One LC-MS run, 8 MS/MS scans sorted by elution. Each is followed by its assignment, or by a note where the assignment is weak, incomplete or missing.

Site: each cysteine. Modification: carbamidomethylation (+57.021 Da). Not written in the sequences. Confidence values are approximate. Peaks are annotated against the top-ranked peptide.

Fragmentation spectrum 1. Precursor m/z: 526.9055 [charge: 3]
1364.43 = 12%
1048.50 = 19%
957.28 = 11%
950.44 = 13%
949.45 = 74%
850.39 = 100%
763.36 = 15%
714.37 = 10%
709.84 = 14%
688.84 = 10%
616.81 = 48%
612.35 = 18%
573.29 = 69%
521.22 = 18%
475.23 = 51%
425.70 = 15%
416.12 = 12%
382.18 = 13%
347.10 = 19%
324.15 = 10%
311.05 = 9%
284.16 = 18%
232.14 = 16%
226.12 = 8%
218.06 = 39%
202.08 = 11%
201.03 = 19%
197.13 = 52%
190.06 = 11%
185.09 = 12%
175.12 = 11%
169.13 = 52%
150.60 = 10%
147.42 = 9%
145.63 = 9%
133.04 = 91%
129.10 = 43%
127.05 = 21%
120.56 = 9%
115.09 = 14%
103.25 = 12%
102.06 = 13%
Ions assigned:
- 175.12: y1
- 232.14: y2
- 521.22: y4
- 763.36: y6
- 382.18: y6++
- 850.39: y7
- 425.70: y7++
- 949.45: y8
- 475.23: y8++
- 573.29: y10++
- 616.81: y11++
- 709.84: y13++
- 218.06: b2
- 347.10: b3
- 416.12: b4-H2O
- 133.04: a1
- 190.06: a2
- 169.13: internal PV-CO
- 185.09: internal SP
- 197.13: internal PV
- 202.08: internal SN
- 284.16: internal SPV
- 102.06: E immonium
Putative peptide: CGESPVVSNKCEGR
How sure: 0.99
Alternatives: none close
From protein: EF-hand domain-containing family member B (EFHB, Q8N7U6) | Measured neutral mass: 1577.695 Da

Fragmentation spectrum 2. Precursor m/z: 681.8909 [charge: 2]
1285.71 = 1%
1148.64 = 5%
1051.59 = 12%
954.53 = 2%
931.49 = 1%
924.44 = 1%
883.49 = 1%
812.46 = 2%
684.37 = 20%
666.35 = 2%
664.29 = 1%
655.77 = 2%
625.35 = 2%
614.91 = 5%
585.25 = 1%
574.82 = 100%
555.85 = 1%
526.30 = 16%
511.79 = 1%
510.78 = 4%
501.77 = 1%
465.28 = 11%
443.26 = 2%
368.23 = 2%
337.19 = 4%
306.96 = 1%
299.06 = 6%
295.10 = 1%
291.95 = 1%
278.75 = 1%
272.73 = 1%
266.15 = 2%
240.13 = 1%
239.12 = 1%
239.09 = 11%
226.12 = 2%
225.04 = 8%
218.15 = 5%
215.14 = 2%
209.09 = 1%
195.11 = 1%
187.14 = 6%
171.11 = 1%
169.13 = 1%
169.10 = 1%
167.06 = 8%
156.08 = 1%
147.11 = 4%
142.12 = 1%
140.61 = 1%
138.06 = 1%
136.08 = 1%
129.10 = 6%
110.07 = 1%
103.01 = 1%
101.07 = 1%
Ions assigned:
- 147.11: y1
- 218.15: y2
- 443.26: y4
- 684.37: y7
- 812.46: y8
- 883.49: y9
- 954.53: y10
- 1051.59: y11
- 526.30: y11++
- 1148.64: y12
- 574.82: y12++
- 625.35: y13++
- 215.14: b2
- 129.10: y1-H2O
- 666.35: y7-H2O
- 187.14: a2
- 169.10: internal PA
- 195.11: internal PP
- 226.12: internal PQ
- 240.13: internal PAA
- 266.15: internal PPA
- 337.19: internal PPAA
- 368.23: internal PAAK
- 465.28: internal PPAAK
- 101.07: Q immonium
Putative peptide: ITPPAAKPGSPQAK
How sure: 0.99
Alternatives: none close
From protein: Nuclear pore complex protein Nup214 (NUP214, P35658) | Measured neutral mass: 1361.767 Da

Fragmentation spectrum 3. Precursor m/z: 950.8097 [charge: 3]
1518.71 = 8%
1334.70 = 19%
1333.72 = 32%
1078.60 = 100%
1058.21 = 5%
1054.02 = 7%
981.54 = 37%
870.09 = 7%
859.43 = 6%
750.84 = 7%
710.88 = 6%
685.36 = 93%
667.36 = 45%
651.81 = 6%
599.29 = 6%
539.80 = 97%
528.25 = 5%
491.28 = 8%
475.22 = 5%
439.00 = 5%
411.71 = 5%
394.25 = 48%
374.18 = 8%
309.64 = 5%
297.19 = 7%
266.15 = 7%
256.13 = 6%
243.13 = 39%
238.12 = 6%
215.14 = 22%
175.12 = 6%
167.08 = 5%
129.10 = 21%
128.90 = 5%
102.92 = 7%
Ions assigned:
- 175.12: y1
- 685.36: y6
- 981.54: y9
- 491.28: y9++
- 1078.60: y10
- 539.80: y10++
- 1333.72: y13
- 667.36: y13++
- 710.88: y14++
- 243.13: b2
- 374.18: b3
- 475.22: b4
- 859.43: b8
- 651.81: b12++
- 528.25: b5-H2O
- 599.29: b6-H2O
- 750.84: b14-NH3++
- 215.14: a2
- 238.12: internal PSA-H2O
- 256.13: internal PSA
- 266.15: internal APP
- 297.19: internal PAK
- 394.25: internal PPAK
Putative peptide: LEMTAAKNTNNNQSPSAPPAKPPSTQR
How sure: 0.90
Alternatives: none close
From protein: A-kinase anchor protein 4 (AKAP4, Q5JQC9) | Measured neutral mass: 2849.407 Da

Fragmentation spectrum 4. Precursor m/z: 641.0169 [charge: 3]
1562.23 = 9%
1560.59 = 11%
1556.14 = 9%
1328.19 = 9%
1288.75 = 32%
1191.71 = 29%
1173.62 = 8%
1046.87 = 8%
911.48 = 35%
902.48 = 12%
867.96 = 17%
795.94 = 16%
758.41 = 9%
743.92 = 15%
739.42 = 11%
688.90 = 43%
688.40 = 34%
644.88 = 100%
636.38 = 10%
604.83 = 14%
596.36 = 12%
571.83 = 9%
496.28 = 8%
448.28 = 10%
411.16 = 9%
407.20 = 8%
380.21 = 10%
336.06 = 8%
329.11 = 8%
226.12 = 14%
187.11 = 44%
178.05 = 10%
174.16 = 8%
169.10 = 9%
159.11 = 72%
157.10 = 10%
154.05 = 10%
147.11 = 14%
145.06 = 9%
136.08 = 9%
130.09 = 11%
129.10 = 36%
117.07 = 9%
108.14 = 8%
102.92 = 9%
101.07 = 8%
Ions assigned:
- 147.11: y1
- 448.28: y4
- 1191.71: y10
- 596.36: y10++
- 1288.75: y11
- 644.88: y11++
- 688.40: y12++
- 795.94: y14++
- 867.96: y16++
- 911.48: y17++
- 187.11: b2
- 129.10: y1-H2O
- 130.09: y1-NH3
- 636.38: y11-NH3++
- 743.92: y13-NH3++
- 902.48: y17-H2O++
- 169.10: b2-H2O
- 226.12: b3-H2O
- 159.11: a2
- 117.07: internal SG-CO
- 145.06: internal SG
- 101.07: Q immonium
- 136.08: Y immonium
- 688.90: y12++ M+1
Putative peptide: VSGSSQSPPNLKYKSTLK
How sure: 0.90
Alternatives: none close
From protein: A-kinase anchor protein 3 (AKAP3, O75969) | Measured neutral mass: 1920.029 Da

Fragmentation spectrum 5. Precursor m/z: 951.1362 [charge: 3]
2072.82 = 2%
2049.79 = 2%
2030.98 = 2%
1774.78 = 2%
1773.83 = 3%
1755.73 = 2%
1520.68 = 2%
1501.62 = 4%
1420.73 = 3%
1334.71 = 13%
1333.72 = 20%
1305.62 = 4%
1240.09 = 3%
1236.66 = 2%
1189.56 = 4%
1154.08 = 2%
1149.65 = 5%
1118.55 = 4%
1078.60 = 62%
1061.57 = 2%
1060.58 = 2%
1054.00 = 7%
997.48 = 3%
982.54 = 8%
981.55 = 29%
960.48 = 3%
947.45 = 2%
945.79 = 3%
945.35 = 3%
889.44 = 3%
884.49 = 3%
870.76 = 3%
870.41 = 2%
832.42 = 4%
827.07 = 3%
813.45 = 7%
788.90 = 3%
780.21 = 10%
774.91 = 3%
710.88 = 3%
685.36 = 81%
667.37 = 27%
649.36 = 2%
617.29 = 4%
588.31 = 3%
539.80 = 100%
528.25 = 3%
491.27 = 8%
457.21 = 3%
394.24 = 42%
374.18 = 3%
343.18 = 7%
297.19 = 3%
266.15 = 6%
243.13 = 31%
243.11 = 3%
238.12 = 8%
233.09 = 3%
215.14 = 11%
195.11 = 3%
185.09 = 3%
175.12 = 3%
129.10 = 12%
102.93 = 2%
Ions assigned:
- 175.12: y1
- 588.31: y5
- 685.36: y6
- 343.18: y6++
- 813.45: y7
- 884.49: y8
- 981.55: y9
- 491.27: y9++
- 1078.60: y10
- 539.80: y10++
- 1149.65: y11
- 1236.66: y12
- 1333.72: y13
- 667.37: y13++
- 1420.73: y14
- 710.88: y14++
- 774.91: y15++
- 832.42: y16++
- 889.44: y17++
- 1054.00: y20++
- 243.13: b2
- 374.18: b3
- 617.29: b6
- 960.48: b9
- 1773.83: b17
- 1060.58: y10-H2O
- 1061.57: y10-NH3
- 457.21: b4-H2O
- 528.25: b5-H2O
- 215.14: a2
- 185.09: internal SP
- 195.11: internal PP
- 233.09: internal MT
- 266.15: internal APP
- 297.19: internal PAK
- 394.24: internal PPAK
Putative peptide: LEMTAAKNTNNN(deam)QSPSAPPAKPPSTQR
How sure: 0.70
Alternatives: LEMTAAKNTNN(deam)NQSPSAPPAKPPSTQR [0.20]; LEMTAAKNTNNNQ(deam)SPSAPPAKPPSTQR [0.05]
From protein: A-kinase anchor protein 4 (AKAP4, Q5JQC9) | Measured neutral mass: 2850.387 Da

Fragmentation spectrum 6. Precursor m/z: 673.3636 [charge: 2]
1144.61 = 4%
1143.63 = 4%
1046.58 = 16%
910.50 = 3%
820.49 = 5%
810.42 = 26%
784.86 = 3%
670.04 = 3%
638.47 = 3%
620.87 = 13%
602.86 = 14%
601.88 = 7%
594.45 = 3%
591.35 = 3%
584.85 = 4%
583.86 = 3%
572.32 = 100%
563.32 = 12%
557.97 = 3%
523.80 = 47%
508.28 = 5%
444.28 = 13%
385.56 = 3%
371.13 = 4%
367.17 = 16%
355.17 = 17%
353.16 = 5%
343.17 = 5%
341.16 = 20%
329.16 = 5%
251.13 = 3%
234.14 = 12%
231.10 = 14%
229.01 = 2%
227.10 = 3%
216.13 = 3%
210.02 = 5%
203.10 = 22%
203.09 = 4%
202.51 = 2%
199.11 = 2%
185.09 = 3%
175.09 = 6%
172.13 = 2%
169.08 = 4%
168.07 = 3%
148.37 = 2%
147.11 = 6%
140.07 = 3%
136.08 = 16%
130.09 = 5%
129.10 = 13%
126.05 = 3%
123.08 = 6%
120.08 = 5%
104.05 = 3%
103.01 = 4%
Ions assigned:
- 147.11: y1
- 234.14: y2
- 444.28: y4
- 591.35: y5
- 820.49: y7
- 1046.58: y9
- 523.80: y9++
- 1143.63: y10
- 572.32: y10++
- 203.09: b2
- 129.10: y1-H2O
- 130.09: y1-NH3
- 216.13: y2-H2O
- 563.32: y10-H2O++
- 175.09: a2
- 199.11: internal PE-CO
- 203.10: internal ET-CO
- 227.10: internal PE
- 231.10: internal ET
- 104.05: M immonium
- 120.08: F immonium
Putative peptide: MAPPETKFPLSK
How sure: 0.99
Alternatives: none close
From protein: EF-hand domain-containing family member B (EFHB, Q8N7U6) | Measured neutral mass: 1344.713 Da

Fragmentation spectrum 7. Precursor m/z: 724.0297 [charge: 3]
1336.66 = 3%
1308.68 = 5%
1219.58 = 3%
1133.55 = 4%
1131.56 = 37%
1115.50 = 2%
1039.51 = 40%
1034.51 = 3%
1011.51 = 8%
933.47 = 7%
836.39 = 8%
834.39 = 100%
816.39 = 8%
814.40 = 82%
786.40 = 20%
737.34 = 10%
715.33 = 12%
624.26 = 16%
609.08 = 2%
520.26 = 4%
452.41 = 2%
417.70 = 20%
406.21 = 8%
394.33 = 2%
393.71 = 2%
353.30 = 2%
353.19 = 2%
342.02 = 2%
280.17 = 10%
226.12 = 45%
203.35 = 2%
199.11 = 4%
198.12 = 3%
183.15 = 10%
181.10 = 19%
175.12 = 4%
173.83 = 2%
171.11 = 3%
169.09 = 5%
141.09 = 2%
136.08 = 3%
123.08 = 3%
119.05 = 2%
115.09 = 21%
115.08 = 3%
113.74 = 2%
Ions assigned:
- 175.12: y1
- 624.26: y5
- 737.34: y6
- 834.39: y7
- 417.70: y7++
- 933.47: y8
- 1034.51: y9
- 1131.56: y10
- 715.33: b7
- 814.40: b8
- 1039.51: b10
- 520.26: b10++
- 816.39: y7-H2O
- 786.40: a8
- 171.11: internal AV
- 181.10: internal PT-H2O
- 198.12: internal PQ-CO
- 199.11: internal PT
- 226.12: internal PQ
Putative peptide: AGETREAVPQPTVPLGTCMR
How sure: 0.90
Alternatives: none close
Measured neutral mass: 2169.067 Da

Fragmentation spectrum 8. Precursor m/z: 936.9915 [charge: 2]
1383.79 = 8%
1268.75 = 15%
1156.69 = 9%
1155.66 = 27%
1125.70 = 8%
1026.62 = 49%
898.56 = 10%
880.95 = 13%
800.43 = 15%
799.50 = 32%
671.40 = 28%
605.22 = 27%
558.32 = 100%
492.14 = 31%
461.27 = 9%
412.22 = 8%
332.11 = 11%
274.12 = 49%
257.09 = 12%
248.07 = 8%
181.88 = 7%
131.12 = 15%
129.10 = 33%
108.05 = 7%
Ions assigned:
- 461.27: y5
- 558.32: y6
- 671.40: y7
- 799.50: y8
- 898.56: y9
- 1026.62: y11
- 1155.66: y12
- 1268.75: y13
- 1383.79: y14
- 800.43: y16++
- 274.12: b2
- 605.22: b5
- 129.10: y1-H2O
- 248.07: internal CS
- 332.11: internal SED
- 412.22: internal PASGV
- 492.14: internal CSED
Putative peptide: ICSEDLEGAVKLPASGVK
How sure: 0.99
Alternatives: none close
From protein: Endosome/lysosome-associated apoptosis and autophagy regulator 1 (ELAPOR1, Q6UXG2) | Measured neutral mass: 1871.968 Da

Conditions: Species of origin: Homo sapiens. Sample conditions: material: ejaculated spermatozoa. Cleaved with trypsin. Fragmentation | HCD.